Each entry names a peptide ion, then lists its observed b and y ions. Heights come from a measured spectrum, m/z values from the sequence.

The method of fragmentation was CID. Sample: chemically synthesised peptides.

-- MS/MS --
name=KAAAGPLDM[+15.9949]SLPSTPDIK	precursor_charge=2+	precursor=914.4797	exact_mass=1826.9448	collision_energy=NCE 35
260.197 -- 8 y2
342.214 -- 6 b4
399.235 -- 8 b5
436.221 -- 3 b9 2+
472.277 -- 36 y4
479.737 -- 3 b10 2+
496.288 -- 8 b6
573.324 -- 8 y5
609.372 -- 6 b7
610.297 -- 3 y11 2+
628.321 -- 6 b13 2+
660.356 -- 6 y6
666.839 -- 44 y12 2+
678.845 -- 3 b14 2+
715.366 -- 8 y13 2+
724.399 -- 42 b8
743.877 -- 6 y14 2+
757.409 -- 100 y7
779.395 -- 6 y15 2+
784.885 -- 11 b16 2+
814.914 -- 6 y16 2+
841.427 -- 8 b17 2+
850.432 -- 31 y17 2+
870.493 -- 36 y8
871.434 -- 14 b9
957.525 -- 11 y9
958.466 -- 11 b10
1071.550 -- 75 b11
1104.561 -- 36 y10
1219.588 -- 8 y11
1255.635 -- 11 b13
1356.683 -- 33 b14
1429.724 -- 14 y13
1486.746 -- 17 y14
1557.783 -- 6 y15
1568.762 -- 44 b16
1681.847 -- 6 b17

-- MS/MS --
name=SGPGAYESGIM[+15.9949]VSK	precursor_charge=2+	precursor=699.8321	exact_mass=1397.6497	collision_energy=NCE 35
234.145 -- 4 y2
299.135 -- 2 b4
333.213 -- 3 y3
370.172 -- 10 b5
480.249 -- 9 y4
515.250 -- 10 y9 2+
533.235 -- 7 b6
593.333 -- 2 y5
627.805 -- 100 y12 2+
650.354 -- 12 y6
656.316 -- 5 y13 2+
662.278 -- 7 b7
737.386 -- 22 y7
749.310 -- 3 b8
866.429 -- 28 y8
919.416 -- 5 b10
1029.492 -- 50 y9
1066.451 -- 3 b11
1100.529 -- 6 y10
1157.551 -- 3 y11
1165.519 -- 7 b12
1252.551 -- 3 b13

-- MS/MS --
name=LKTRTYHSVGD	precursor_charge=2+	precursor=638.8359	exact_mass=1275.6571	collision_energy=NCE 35
242.186 -- 2 b2
290.135 -- 2 y3
377.167 -- 5 y4
450.756 -- 15 b7 2+
494.272 -- 41 b8 2+
499.335 -- 5 b4
514.226 -- 14 y5
518.246 -- 5 y9 2+
543.806 -- 100 b9 2+
572.317 -- 64 b10 2+
582.294 -- 9 y10 2+
600.383 -- 11 b5
677.289 -- 3 y6
763.446 -- 20 b6
778.337 -- 3 y7
900.505 -- 48 b7
934.438 -- 3 y8
987.537 -- 8 b8
1035.485 -- 20 y9

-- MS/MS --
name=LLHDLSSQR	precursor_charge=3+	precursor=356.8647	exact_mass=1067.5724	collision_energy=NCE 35
175.119 -- 8 y1
195.608 -- 15 y3 2+
227.175 -- 8 b2
239.124 -- 15 y4 2+
240.134 -- 26 b4 2+
295.666 -- 8 y5 2+
296.676 -- 21 b5 2+
303.178 -- 33 y2
340.192 -- 33 b6 2+
364.234 -- 5 b3
383.708 -- 5 b7 2+
390.210 -- 100 y3
421.709 -- 72 y7 2+
477.242 -- 90 y4
478.251 -- 92 y8 2+
479.261 -- 62 b4
590.326 -- 8 y5
592.345 -- 18 b5
679.377 -- 8 b6

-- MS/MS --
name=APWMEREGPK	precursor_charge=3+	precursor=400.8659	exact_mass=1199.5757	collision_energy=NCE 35
169.097 -- 5 b2
301.187 -- 2 y3
358.190 -- 3 y6 2+
423.711 -- 9 y7 2+
479.216 -- 2 b8 2+
516.750 -- 100 y8 2+
565.277 -- 24 y9 2+

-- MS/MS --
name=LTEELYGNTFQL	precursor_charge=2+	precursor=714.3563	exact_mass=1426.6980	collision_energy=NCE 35
260.160 -- 11 y2
407.229 -- 6 y3
473.224 -- 20 b4
508.277 -- 11 y4
586.308 -- 60 b5
622.320 -- 9 y5
679.341 -- 100 y6
749.372 -- 69 b6
806.393 -- 6 b7
842.404 -- 54 y7
920.436 -- 11 b8
955.488 -- 14 y8
1021.484 -- 11 b9
1168.552 -- 14 b10
1296.611 -- 3 b11

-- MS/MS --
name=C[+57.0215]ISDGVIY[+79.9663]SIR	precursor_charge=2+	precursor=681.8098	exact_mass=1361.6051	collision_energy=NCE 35
274.122 -- 15 b2
288.203 -- 10 y2
361.154 -- 9 b3
375.235 -- 12 y3
415.712 -- 2 y6 2+
444.223 -- 2 y7 2+
476.181 -- 16 b4
501.736 -- 6 y8 2+
533.202 -- 8 b5
545.252 -- 6 y9 2+
601.794 -- 10 y10 2+
618.265 -- 59 y4
632.271 -- 38 b6
731.349 -- 81 y5
745.355 -- 18 b7
830.417 -- 14 y6
887.439 -- 41 y7
988.385 -- 9 b8
1002.466 -- 24 y8
1075.417 -- 7 b9
1089.498 -- 100 y9
1188.501 -- 6 b10